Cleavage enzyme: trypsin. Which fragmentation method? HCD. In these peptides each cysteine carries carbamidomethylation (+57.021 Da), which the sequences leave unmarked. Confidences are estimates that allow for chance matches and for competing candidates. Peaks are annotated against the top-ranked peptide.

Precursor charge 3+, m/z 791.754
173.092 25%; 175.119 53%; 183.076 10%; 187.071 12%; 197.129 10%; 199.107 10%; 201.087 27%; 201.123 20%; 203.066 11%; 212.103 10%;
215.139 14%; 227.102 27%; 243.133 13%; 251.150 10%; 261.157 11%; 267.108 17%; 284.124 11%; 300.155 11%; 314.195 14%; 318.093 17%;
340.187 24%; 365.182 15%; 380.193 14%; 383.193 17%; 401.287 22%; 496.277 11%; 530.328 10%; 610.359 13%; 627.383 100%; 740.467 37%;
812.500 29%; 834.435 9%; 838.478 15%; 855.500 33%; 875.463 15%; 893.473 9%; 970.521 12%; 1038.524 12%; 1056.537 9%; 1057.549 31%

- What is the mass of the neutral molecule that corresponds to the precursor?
  2372.240 Da, found by subtracting 1.00728 from the m/z and multiplying the difference by 3.

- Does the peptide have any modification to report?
  No modifications to list.

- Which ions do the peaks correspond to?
  175.12 y1, 401.29 y3, 530.33 y4, 314.20 y5^2, 740.47 y6, 855.50 y7, 970.52 y8, 1057.55 y9, 201.09 b2, 300.16 b3, 893.47 b8, 1056.54 b9, 610.36 y5-NH3, 183.08 b2-H2O, 383.19 b4-H2O, 496.28 b5-H2O, 875.46 b8-H2O, 1038.52 b9-H2O, 173.09 a2, 197.13 internal TI-H2O, 199.11 internal PE-CO, 201.12 internal VT, 203.07 internal SD, 215.14 internal TI, 227.10 internal PE, 243.13 internal EL, 251.15 internal IH, 267.11 internal HE, 318.09 internal SDD, 340.19 internal IPE, 380.19 internal IHE

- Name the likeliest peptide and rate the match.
  #1 EAVTIIHEYFLSDDIPELIR (0.90)

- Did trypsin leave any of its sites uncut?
  Count: 0.